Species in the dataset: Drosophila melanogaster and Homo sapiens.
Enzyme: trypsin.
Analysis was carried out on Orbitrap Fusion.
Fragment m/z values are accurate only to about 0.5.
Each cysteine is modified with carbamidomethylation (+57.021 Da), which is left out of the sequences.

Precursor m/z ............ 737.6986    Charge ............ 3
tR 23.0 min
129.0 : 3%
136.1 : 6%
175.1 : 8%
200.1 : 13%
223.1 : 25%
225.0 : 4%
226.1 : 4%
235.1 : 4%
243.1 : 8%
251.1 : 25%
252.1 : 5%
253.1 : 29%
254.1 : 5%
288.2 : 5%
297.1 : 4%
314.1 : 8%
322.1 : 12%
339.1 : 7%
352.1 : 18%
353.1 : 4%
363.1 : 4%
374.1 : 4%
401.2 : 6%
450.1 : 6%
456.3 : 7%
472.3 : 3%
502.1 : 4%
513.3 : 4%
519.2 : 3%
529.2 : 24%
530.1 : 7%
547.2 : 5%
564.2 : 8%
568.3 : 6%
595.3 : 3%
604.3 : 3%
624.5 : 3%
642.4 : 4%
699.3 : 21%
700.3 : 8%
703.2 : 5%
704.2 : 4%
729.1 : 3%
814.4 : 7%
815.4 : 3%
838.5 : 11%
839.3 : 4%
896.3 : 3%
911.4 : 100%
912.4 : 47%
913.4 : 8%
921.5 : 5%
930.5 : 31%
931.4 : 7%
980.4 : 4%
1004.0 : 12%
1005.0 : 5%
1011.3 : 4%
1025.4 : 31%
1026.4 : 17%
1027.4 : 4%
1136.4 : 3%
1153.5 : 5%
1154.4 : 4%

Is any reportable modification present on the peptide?
No, none to report.

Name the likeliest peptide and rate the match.
DHVPSPALFHVDNNGLHWR
Certainty: 0.99
Alternatives: none close

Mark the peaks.
175.1 is y1; 896.3 is y7; 1011.3 is y8; 624.5 is y10^2+; 838.5 is y14^2+; 930.5 is y16^2+; 699.3 is y18^3+; 253.1 is b2; 352.1 is b3; 235.1 is b2-H2O; 353.1 is b3 isotope

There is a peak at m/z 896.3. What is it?
It is y7 at m/z 896.3: the last 7 residues (NNGLHWR), charge 1+.

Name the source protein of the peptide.
Integrator complex subunit 5 (omd, Q9VFS6, Drosophila melanogaster), residues 916 to 934.

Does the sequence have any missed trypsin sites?
Count: 0.